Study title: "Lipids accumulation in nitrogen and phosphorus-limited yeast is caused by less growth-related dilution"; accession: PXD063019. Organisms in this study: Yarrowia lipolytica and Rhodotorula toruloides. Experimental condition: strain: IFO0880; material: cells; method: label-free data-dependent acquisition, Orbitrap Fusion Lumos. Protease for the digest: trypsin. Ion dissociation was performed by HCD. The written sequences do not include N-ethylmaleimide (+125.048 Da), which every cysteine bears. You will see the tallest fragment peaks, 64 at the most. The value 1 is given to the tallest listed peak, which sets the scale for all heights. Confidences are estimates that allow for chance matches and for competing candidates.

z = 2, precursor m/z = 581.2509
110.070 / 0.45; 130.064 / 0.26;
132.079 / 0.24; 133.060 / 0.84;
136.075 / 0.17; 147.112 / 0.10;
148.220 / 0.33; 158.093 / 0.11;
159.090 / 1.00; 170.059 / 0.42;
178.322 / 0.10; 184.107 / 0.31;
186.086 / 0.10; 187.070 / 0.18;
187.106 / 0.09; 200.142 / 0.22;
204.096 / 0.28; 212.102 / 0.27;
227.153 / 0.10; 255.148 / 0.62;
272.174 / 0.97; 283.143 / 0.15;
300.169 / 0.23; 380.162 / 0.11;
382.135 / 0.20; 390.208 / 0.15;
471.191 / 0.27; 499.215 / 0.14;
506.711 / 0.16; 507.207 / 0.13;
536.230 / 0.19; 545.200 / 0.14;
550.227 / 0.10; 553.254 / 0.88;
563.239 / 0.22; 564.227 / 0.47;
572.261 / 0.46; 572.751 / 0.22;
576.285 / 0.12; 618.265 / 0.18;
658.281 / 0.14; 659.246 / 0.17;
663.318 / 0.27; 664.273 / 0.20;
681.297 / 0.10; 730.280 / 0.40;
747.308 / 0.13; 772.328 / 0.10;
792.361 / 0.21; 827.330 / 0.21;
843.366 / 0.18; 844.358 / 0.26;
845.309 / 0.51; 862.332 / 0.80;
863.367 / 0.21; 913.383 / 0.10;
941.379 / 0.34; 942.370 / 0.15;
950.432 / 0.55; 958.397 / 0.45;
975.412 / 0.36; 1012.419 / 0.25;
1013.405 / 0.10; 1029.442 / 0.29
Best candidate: WLDEHYNAN (confidence 99%)
Mods: none | Formula: C52H68N14O17 | Backbone bonds with an ion: 8 of 8 | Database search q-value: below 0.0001 | Residues whose order the peaks leave open: none
Interpreted peaks: 110.07 imm H | 133.06 y1+ | 136.08 imm Y | 159.09 imm W | 186.09 y2-H2O+ | 187.07 y2-NH3+ | 204.10 y2+ | 272.17 a2+ | 300.17 b2+ | 382.14 int. DEH | 471.19 b7-NH3++ | 506.71 b8-NH3++ | 545.20 int. DEHY | 618.27 y5+ | 681.30 b5+ | 730.28 y6-NH3+ | 747.31 y6+ | 844.36 b6+ | 845.31 y7-NH3+ | 862.33 y7+ | 941.38 b7-NH3+ | 958.40 b7+ | 975.41 y8+ | 1012.42 b8-NH3+ | 1029.44 b8+